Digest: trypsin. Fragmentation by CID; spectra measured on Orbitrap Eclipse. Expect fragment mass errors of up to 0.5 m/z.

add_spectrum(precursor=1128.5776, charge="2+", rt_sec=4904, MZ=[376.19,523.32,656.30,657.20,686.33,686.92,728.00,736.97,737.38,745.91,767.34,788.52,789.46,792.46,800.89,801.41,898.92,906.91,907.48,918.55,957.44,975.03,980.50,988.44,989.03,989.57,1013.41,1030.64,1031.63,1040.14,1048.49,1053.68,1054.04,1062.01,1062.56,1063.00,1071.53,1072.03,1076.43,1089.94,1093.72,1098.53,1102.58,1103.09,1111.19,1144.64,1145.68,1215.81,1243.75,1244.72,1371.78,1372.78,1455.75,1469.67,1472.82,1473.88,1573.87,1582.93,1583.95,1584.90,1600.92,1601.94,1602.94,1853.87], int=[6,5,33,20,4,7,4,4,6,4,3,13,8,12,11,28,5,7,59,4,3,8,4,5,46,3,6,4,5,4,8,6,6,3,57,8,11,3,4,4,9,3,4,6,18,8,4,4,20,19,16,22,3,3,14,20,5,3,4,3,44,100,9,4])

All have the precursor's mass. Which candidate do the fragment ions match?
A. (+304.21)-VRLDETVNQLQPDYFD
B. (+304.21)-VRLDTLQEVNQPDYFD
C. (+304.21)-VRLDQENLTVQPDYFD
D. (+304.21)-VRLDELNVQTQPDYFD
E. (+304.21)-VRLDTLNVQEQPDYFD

Answer D: (+304.21)-VRLDELNVQTQPDYFD.

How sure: 99%
Assignments:
y5: 656.30
y8: 1013.41
b4: 788.52
b6: 1030.64
b7: 1144.64
b8: 1243.75
b9: 1371.78
b10: 1472.82
b10 2+: 736.97
b11: 1600.92
b11 2+: 801.41
b13 2+: 907.48
y6-NH3: 767.34
b10-NH3: 1455.75
b11-H2O: 1582.93
b11-NH3: 1583.95
a1: 376.19
a8: 1215.81
b4 M+1: 789.46
b7 M+1: 1145.68
b8 M+1: 1244.72
b11-NH3 M+1: 1584.90